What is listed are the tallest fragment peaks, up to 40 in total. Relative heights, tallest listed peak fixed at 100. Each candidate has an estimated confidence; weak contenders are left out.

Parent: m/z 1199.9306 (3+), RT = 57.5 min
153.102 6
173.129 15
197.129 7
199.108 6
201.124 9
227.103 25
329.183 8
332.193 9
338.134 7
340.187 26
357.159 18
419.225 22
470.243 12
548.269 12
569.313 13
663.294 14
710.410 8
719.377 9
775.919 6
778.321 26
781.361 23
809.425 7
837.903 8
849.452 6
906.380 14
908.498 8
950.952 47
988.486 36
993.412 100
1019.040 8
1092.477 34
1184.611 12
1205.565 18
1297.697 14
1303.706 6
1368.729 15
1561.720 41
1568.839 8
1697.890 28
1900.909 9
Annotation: a2 = 173.129 | PV internal = 197.129 | EP-CO internal = 199.108 | b2 = 201.124 | EP internal = 227.103 | b3 = 329.183 | y3 = 332.193 | IEP internal = 340.187 | PMQ internal = 357.159 | y4 = 419.225 | LPMQ internal = 470.243 | y5 = 548.269 | PMQLV internal = 569.313 | y6 = 663.294 | b13-H2O 2+ = 719.377 | b14-H2O 2+ = 775.919 | y7 = 778.321 | y14 2+ = 781.361 | y15 2+ = 837.903 | b15 2+ = 849.452 | y8 = 906.380 | y17 2+ = 950.952 | b8 = 988.486 | y9 = 993.412 | b18 2+ = 1019.040 | y10 = 1092.477 | b10 = 1184.611 | y11 = 1205.565 | b11 = 1297.697 | b12 = 1368.729 | y14 = 1561.720 | b14 = 1568.839 | b15 = 1697.890 | y17 = 1900.909
Matches:
1. SIQWESTRPVLASIEPELPMQLVSQDDESGQK | 0.99
Mods: none | Elemental formula: C155H249N41O55S | Calculated mass: 3596.7668 Da | Mass error: +0.9 ppm | Explained intensity: 94% | Bonds covered: 19 of 31 | Measured neutral mass: 3596.770 Da

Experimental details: Species sampled: Homo sapiens. MS2 fragmentation method: HCD.